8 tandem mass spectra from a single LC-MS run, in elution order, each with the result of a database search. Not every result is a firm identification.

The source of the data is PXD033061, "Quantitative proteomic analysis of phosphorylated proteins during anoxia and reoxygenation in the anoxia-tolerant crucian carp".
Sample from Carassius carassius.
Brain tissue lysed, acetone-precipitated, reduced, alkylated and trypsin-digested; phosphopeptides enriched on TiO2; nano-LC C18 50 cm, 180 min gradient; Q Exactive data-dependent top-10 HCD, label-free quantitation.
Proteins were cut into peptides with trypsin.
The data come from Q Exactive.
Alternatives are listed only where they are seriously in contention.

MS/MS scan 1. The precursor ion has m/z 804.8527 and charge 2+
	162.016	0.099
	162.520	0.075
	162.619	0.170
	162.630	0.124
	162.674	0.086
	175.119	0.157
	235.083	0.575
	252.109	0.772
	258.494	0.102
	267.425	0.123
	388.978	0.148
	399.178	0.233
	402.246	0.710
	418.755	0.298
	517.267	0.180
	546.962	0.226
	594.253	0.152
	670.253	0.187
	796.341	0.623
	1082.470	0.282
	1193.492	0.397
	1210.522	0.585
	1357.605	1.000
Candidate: NHFQC(cam)QYNN(deam)NIR
Posterior probability: 95%
Other contenders: none found
Backbone bonds with an ion: 6 of 11
Peak assignments:
	162.016	0.099 = n/a
	162.520	0.075 = n/a
	162.619	0.170 = n/a
	162.630	0.124 = n/a
	162.674	0.086 = n/a
	175.119	0.157 = y1
	235.083	0.575 = b2-NH3
	252.109	0.772 = b2
	258.494	0.102 = n/a
	267.425	0.123 = n/a
	388.978	0.148 = n/a
	399.178	0.233 = b3
	402.246	0.710 = y3
	418.755	0.298 = n/a
	517.267	0.180 = y4
	546.962	0.226 = n/a
	594.253	0.152 = n/a
	670.253	0.187 = n/a
	796.341	0.623 = precursor-NH3++
	1082.470	0.282 = y8
	1193.492	0.397 = y9-NH3
	1210.522	0.585 = y9
	1357.605	1.000 = y10

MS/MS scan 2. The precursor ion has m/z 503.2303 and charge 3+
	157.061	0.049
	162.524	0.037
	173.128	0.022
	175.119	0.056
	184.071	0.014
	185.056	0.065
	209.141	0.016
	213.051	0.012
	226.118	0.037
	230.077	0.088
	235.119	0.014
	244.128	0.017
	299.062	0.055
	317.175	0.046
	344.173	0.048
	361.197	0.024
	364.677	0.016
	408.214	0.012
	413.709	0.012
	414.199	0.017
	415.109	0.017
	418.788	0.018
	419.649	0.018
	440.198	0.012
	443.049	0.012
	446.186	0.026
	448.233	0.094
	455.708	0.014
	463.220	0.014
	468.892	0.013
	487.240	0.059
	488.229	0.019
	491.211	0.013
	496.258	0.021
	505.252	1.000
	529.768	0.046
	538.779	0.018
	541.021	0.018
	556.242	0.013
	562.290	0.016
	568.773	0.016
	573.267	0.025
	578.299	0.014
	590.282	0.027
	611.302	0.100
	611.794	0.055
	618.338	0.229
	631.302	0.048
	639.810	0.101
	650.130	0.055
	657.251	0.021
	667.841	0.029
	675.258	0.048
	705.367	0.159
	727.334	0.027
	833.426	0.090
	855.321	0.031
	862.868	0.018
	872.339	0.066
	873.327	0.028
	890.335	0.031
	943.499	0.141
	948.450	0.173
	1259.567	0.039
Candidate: NN(deam)SDKDQSLGSWR
Posterior probability: 65%
Other contenders: N(deam)NSDKDQSLGSWR, probability 35%
Peak assignments under the best match:
	157.061	0.049 = n/a
	162.524	0.037 = n/a
	173.128	0.022 = n/a
	175.119	0.056 = y1
	184.071	0.014 = n/a
	185.056	0.065 = n/a
	209.141	0.016 = n/a
	213.051	0.012 = b2-NH3
	226.118	0.037 = n/a
	230.077	0.088 = b2
	235.119	0.014 = n/a
	244.128	0.017 = y4-H2O++
	299.062	0.055 = n/a
	317.175	0.046 = n/a
	344.173	0.048 = y2-NH3
	361.197	0.024 = y2
	364.677	0.016 = n/a
	408.214	0.012 = y7-H2O++
	413.709	0.012 = n/a
	414.199	0.017 = n/a
	415.109	0.017 = b4-NH3
	418.788	0.018 = n/a
	419.649	0.018 = n/a
	440.198	0.012 = n/a
	443.049	0.012 = n/a
	446.186	0.026 = int(N(deam)SDK)
	448.233	0.094 = y3
	455.708	0.014 = n/a
	463.220	0.014 = n/a
	468.892	0.013 = n/a
	487.240	0.059 = y4-H2O
	488.229	0.019 = y4-NH3
	491.211	0.013 = n/a
	496.258	0.021 = n/a
	505.252	1.000 = y4
	529.768	0.046 = y9-H2O++
	538.779	0.018 = y9++
	541.021	0.018 = n/a
	556.242	0.013 = n/a
	562.290	0.016 = n/a
	568.773	0.016 = n/a
	573.267	0.025 = n/a
	578.299	0.014 = n/a
	590.282	0.027 = n/a
	611.302	0.100 = n/a
	611.794	0.055 = n/a
	618.338	0.229 = y5
	631.302	0.048 = y11-NH3++
	639.810	0.101 = y11++
	650.130	0.055 = n/a
	657.251	0.021 = b6-H2O
	667.841	0.029 = n/a
	675.258	0.048 = b6
	705.367	0.159 = y6
	727.334	0.027 = n/a
	833.426	0.090 = y7
	855.321	0.031 = n/a
	862.868	0.018 = n/a
	872.339	0.066 = b8-H2O
	873.327	0.028 = b8-NH3
	890.335	0.031 = b8
	943.499	0.141 = n/a
	948.450	0.173 = y8
	1259.567	0.039 = n/a

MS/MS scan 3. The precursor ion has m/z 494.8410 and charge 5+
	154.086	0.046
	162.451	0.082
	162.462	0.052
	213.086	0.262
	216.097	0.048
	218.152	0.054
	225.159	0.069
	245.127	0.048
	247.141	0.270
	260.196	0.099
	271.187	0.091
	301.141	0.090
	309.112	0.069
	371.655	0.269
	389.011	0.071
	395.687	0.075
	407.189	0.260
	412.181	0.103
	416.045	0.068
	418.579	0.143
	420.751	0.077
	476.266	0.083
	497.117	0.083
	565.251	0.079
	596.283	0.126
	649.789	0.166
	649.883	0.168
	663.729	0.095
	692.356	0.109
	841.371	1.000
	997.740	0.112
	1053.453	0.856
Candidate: HHDHTGGVPDILTNFHTDSELK
Posterior probability: 90%
Other contenders: none found
Backbone bonds with an ion: 7 of 21
Peak assignments:
	154.086	0.046 = n/a
	162.451	0.082 = n/a
	162.462	0.052 = n/a
	213.086	0.262 = int(PD)
	216.097	0.048 = int(TN)
	218.152	0.054 = n/a
	225.159	0.069 = n/a
	245.127	0.048 = n/a
	247.141	0.270 = n/a
	260.196	0.099 = y2
	271.187	0.091 = n/a
	301.141	0.090 = n/a
	309.112	0.069 = n/a
	371.655	0.269 = b7++
	389.011	0.071 = n/a
	395.687	0.075 = n/a
	407.189	0.260 = n/a
	412.181	0.103 = b8-H2O++
	416.045	0.068 = n/a
	418.579	0.143 = n/a
	420.751	0.077 = n/a
	476.266	0.083 = y4
	497.117	0.083 = n/a
	565.251	0.079 = n/a
	596.283	0.126 = y10++
	649.789	0.166 = n/a
	649.883	0.168 = n/a
	663.729	0.095 = n/a
	692.356	0.109 = y6
	841.371	1.000 = b8
	997.740	0.112 = n/a
	1053.453	0.856 = b10

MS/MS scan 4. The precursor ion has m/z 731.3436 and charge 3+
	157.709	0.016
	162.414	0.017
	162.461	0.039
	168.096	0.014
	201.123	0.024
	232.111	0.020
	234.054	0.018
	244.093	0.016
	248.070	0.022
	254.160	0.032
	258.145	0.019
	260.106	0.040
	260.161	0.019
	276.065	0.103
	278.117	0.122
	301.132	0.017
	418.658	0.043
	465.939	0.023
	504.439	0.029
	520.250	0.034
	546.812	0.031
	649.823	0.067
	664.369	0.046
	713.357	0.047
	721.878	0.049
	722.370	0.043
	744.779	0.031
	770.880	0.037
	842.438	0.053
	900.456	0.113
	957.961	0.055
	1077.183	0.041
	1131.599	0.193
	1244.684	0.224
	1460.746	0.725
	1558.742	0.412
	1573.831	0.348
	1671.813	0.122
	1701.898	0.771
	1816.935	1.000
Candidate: RPTVESHRVS(ph)ITDLQDC(cam)V
Posterior probability: 45%
Other contenders: RPTVES(ph)HRVSITDLQDC(cam)V, probability 25%; RPT(ph)VESHRVSITDLQDC(cam)V, probability 15%; another sequence or form, probability 15%
Peak assignments under the best match:
	157.709	0.016 = n/a
	162.414	0.017 = n/a
	162.461	0.039 = n/a
	168.096	0.014 = n/a
	201.123	0.024 = int(TV)
	232.111	0.020 = n/a
	234.054	0.018 = n/a
	244.093	0.016 = int(QD)
	248.070	0.022 = int(DC(cam)-CO)
	254.160	0.032 = b2
	258.145	0.019 = n/a
	260.106	0.040 = y2-H2O
	260.161	0.019 = n/a
	276.065	0.103 = int(DC(cam))
	278.117	0.122 = y2
	301.132	0.017 = n/a
	418.658	0.043 = n/a
	465.939	0.023 = n/a
	504.439	0.029 = n/a
	520.250	0.034 = n/a
	546.812	0.031 = n/a
	649.823	0.067 = n/a
	664.369	0.046 = n/a
	713.357	0.047 = b12-H2O++
	721.878	0.049 = n/a
	722.370	0.043 = b12++
	744.779	0.031 = n/a
	770.880	0.037 = b13-H2O++
	842.438	0.053 = n/a
	900.456	0.113 = b15++
	957.961	0.055 = b16++
	1077.183	0.041 = n/a
	1131.599	0.193 = b10-H3PO4
	1244.684	0.224 = b11-H3PO4
	1460.746	0.725 = b13-H3PO4
	1558.742	0.412 = b13
	1573.831	0.348 = b14-H3PO4
	1671.813	0.122 = b14
	1701.898	0.771 = b15-H3PO4
	1816.935	1.000 = b16-H3PO4

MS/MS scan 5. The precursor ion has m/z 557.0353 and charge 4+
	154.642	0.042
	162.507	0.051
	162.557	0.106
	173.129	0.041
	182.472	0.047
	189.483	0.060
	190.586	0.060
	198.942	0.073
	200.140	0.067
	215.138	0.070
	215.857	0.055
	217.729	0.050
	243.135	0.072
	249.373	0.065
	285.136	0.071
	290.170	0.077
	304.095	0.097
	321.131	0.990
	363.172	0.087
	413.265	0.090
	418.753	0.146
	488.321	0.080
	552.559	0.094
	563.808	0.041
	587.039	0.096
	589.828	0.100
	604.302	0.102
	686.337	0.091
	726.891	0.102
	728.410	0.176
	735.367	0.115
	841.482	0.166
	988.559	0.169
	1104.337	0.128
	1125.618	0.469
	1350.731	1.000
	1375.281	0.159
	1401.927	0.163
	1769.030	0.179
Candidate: DGMLENLTPQHFIDVNRPK at M+1
Posterior probability: 90%
Other contenders: none found
Backbone bonds with an ion: 6 of 18
Peak assignments:
	154.642	0.042 = n/a
	162.507	0.051 = n/a
	162.557	0.106 = n/a
	173.129	0.041 = n/a
	182.472	0.047 = n/a
	189.483	0.060 = n/a
	190.586	0.060 = n/a
	198.942	0.073 = n/a
	200.140	0.067 = n/a
	215.138	0.070 = n/a
	215.857	0.055 = n/a
	217.729	0.050 = n/a
	243.135	0.072 = n/a
	249.373	0.065 = n/a
	285.136	0.071 = n/a
	290.170	0.077 = n/a
	304.095	0.097 = b3
	321.131	0.990 = n/a
	363.172	0.087 = n/a
	413.265	0.090 = n/a
	418.753	0.146 = n/a
	488.321	0.080 = n/a
	552.559	0.094 = n/a
	563.808	0.041 = n/a
	587.039	0.096 = n/a
	589.828	0.100 = n/a
	604.302	0.102 = n/a
	686.337	0.091 = n/a
	726.891	0.102 = n/a
	728.410	0.176 = y6
	735.367	0.115 = n/a
	841.482	0.166 = y7
	988.559	0.169 = y8
	1104.337	0.128 = n/a
	1125.618	0.469 = y9
	1350.731	1.000 = y11
	1375.281	0.159 = n/a
	1401.927	0.163 = n/a
	1769.030	0.179 = n/a

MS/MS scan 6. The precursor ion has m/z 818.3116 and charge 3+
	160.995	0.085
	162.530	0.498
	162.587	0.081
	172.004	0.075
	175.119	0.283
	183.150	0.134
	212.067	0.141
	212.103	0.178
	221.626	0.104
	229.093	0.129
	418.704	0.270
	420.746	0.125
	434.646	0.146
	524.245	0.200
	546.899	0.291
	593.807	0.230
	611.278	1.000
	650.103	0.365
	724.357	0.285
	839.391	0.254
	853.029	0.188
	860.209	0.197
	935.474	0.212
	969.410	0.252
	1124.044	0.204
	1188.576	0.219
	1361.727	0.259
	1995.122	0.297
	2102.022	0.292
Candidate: NNWKDWEDDS(ph)DEDLSSFDR
Posterior probability: 90%
Other contenders: none found
Backbone bonds with an ion: 6 of 18
Peak assignments:
	160.995	0.085 = n/a
	162.530	0.498 = n/a
	162.587	0.081 = n/a
	172.004	0.075 = n/a
	175.119	0.283 = y1
	183.150	0.134 = n/a
	212.067	0.141 = b2-NH3
	212.103	0.178 = n/a
	221.626	0.104 = n/a
	229.093	0.129 = b2
	418.704	0.270 = n/a
	420.746	0.125 = n/a
	434.646	0.146 = n/a
	524.245	0.200 = y4
	546.899	0.291 = n/a
	593.807	0.230 = n/a
	611.278	1.000 = y5
	650.103	0.365 = n/a
	724.357	0.285 = y6
	839.391	0.254 = y7
	853.029	0.188 = n/a
	860.209	0.197 = n/a
	935.474	0.212 = n/a
	969.410	0.252 = n/a
	1124.044	0.204 = n/a
	1188.576	0.219 = n/a
	1361.727	0.259 = n/a
	1995.122	0.297 = n/a
	2102.022	0.292 = n/a

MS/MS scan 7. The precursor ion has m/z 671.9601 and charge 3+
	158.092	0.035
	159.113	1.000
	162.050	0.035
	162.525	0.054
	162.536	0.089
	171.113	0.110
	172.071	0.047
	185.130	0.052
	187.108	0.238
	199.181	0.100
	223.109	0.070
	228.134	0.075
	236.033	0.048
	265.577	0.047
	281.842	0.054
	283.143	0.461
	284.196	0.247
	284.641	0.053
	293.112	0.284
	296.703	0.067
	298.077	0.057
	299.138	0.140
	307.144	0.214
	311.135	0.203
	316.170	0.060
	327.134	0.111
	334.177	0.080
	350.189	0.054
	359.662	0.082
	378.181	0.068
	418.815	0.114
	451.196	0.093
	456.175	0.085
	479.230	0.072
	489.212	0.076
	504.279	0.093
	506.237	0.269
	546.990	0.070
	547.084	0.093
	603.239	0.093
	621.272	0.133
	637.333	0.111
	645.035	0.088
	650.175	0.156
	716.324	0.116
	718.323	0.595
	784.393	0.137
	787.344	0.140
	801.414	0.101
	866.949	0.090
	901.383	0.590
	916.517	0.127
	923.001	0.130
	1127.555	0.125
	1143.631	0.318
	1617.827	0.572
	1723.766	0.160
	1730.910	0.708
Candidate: SVFYYEILNS(ph)PDQAC(cam)K
Posterior probability: 95%
Other contenders: none found
Backbone bonds with an ion: 7 of 15
Peak assignments:
	158.092	0.035 = n/a
	159.113	1.000 = a2
	162.050	0.035 = n/a
	162.525	0.054 = n/a
	162.536	0.089 = n/a
	171.113	0.110 = n/a
	172.071	0.047 = n/a
	185.130	0.052 = n/a
	187.108	0.238 = b2
	199.181	0.100 = n/a
	223.109	0.070 = n/a
	228.134	0.075 = int(LN)
	236.033	0.048 = n/a
	265.577	0.047 = n/a
	281.842	0.054 = n/a
	283.143	0.461 = n/a
	284.196	0.247 = n/a
	284.641	0.053 = n/a
	293.112	0.284 = int(YE)
	296.703	0.067 = n/a
	298.077	0.057 = n/a
	299.138	0.140 = int(YY-CO)
	307.144	0.214 = y2
	311.135	0.203 = y5++
	316.170	0.060 = b3-H2O
	327.134	0.111 = int(YY)
	334.177	0.080 = b3
	350.189	0.054 = n/a
	359.662	0.082 = y6++
	378.181	0.068 = y3
	418.815	0.114 = n/a
	451.196	0.093 = y8-H3PO4++
	456.175	0.085 = int(YYE)
	479.230	0.072 = b4-H2O
	489.212	0.076 = y4-NH3
	504.279	0.093 = n/a
	506.237	0.269 = y4
	546.990	0.070 = n/a
	547.084	0.093 = n/a
	603.239	0.093 = n/a
	621.272	0.133 = y5
	637.333	0.111 = n/a
	645.035	0.088 = n/a
	650.175	0.156 = n/a
	716.324	0.116 = n/a
	718.323	0.595 = y6
	784.393	0.137 = n/a
	787.344	0.140 = y7-H3PO4
	801.414	0.101 = n/a
	866.949	0.090 = n/a
	901.383	0.590 = y8-H3PO4
	916.517	0.127 = n/a
	923.001	0.130 = n/a
	1127.555	0.125 = y10-H3PO4
	1143.631	0.318 = n/a
	1617.827	0.572 = n/a
	1723.766	0.160 = n/a
	1730.910	0.708 = n/a

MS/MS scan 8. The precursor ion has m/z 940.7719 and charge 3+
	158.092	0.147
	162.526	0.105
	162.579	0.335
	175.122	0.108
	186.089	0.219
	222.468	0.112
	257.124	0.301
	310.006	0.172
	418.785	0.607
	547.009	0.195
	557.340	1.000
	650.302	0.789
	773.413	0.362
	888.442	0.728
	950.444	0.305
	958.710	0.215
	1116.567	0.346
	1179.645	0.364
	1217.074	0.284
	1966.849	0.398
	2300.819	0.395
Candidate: NAAMADSFLEHMC(cam)LLDIDSEPTIAR
Posterior probability: 90%
Other contenders: none found
Backbone bonds with an ion: 9 of 24
Peak assignments:
	158.092	0.147 = a2
	162.526	0.105 = n/a
	162.579	0.335 = n/a
	175.122	0.108 = y1
	186.089	0.219 = b2
	222.468	0.112 = n/a
	257.124	0.301 = b3
	310.006	0.172 = n/a
	418.785	0.607 = n/a
	547.009	0.195 = n/a
	557.340	1.000 = y5
	650.302	0.789 = n/a
	773.413	0.362 = y7
	888.442	0.728 = y8
	950.444	0.305 = y16++
	958.710	0.215 = n/a
	1116.567	0.346 = y10
	1179.645	0.364 = n/a
	1217.074	0.284 = y21++
	1966.849	0.398 = n/a
	2300.819	0.395 = n/a